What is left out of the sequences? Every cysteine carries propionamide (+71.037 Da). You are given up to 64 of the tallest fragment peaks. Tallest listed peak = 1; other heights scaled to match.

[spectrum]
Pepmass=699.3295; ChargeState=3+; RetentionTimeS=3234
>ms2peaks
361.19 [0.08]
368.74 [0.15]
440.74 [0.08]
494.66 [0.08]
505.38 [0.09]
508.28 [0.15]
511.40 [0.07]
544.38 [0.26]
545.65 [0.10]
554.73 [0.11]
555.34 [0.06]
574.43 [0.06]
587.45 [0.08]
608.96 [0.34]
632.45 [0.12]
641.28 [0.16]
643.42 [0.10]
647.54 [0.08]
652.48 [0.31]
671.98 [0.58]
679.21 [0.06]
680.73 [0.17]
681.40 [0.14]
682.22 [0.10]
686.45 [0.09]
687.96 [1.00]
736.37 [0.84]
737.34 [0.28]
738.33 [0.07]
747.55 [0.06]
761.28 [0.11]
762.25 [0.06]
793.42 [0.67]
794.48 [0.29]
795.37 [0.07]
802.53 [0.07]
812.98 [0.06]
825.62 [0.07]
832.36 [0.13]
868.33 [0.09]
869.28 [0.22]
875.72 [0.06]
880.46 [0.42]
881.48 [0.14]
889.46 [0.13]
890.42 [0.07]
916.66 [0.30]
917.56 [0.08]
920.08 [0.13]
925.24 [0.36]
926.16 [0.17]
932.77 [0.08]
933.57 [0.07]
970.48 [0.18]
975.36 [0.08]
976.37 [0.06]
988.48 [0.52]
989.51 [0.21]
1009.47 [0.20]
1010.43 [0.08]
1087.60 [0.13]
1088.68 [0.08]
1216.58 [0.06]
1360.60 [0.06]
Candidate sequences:
- FVADAQEAGVVESGPMFEGR [secure]
Formula: C91H138N24O31S
Calculated monoisotopic mass: 2094.9681 Da
Explained peaks:
- 361.19: y3
- 368.74: y6 2+
- 440.74: y8 2+
- 494.66: b10 2+
- 505.38: y9 2+
- 508.28: y4
- 544.38: b11 2+
- 554.73: y10 2+
- 608.96: b12 2+
- 632.45: b6
- 643.42: b13-H2O 2+
- 652.48: b13 2+
- 671.98: b14-H2O 2+
- 680.73: b14 2+
- 736.37: y6
- 737.34: y6 isotope
- 761.28: b7
- 762.25: b7 isotope
- 793.42: y7
- 794.48: y7 isotope
- 832.36: b8 or y16 2+
- 868.33: b17 2+
- 880.46: y8
- 881.48: y8 isotope
- 889.46: b9
- 890.42: b9 isotope
- 916.66: y18-H2O 2+
- 925.24: y18 2+
- 970.48: b10-H2O
- 988.48: b10
- 989.51: b10 isotope
- 1009.47: y9
- 1010.43: y9 isotope
- 1087.60: b11
- 1088.68: b11 isotope
- 1216.58: b12
- 1360.60: b14

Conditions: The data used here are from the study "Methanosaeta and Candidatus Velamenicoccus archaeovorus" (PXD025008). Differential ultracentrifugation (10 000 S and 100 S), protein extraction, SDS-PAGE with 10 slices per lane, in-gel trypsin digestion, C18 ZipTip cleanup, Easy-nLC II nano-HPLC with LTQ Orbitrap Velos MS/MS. Recorded for this sample: run type: fraction series; organism: Methanosaeta and Candidatus Velamenicoccus archaeovorus (enrichment culture); material: cells; medium: methanogenic medium with limonene as carbon source; extract: 10 000 S pellet (10kS cells); fraction: gel slice 10. The digesting enzyme was trypsin. Fragmentation: CID; instrument: LTQ Orbitrap Velos. Fragment tolerance: 0.5 m/z.